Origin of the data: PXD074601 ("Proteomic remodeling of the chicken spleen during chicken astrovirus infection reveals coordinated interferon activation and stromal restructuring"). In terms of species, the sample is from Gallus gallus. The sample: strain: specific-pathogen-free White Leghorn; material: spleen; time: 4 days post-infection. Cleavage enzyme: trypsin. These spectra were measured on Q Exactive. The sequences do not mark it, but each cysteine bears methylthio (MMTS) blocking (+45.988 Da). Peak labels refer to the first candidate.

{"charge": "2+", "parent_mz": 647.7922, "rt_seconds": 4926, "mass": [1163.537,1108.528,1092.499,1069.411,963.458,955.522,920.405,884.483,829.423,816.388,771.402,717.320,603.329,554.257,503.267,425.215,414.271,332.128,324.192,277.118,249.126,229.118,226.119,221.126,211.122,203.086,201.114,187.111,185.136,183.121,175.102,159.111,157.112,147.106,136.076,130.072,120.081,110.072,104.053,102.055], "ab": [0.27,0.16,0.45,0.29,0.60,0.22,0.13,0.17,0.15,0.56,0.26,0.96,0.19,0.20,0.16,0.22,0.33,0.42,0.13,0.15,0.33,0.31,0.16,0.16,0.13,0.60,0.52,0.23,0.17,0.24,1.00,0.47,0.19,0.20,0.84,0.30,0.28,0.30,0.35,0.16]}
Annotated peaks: 425.22 -> y3 | 554.26 -> y4 | 717.32 -> y5 | 816.39 -> y6 | 963.46 -> y7 | 1092.50 -> y8 | 1163.54 -> y9 | 203.09 -> b2 | 332.13 -> b3 | 277.12 -> int EF | 102.06 -> E immonium | 104.05 -> M immonium | 120.08 -> F immonium | 136.08 -> Y immonium
Possible identities: {"MAEFVYEYSR": "almost certain"}
Mods: none
Chemical formula: C59H83N13O18S
Calculated monoisotopic mass: 1293.5700 Da
Precursor error: -0.1 ppm
Specificity: one end was not made by the enzyme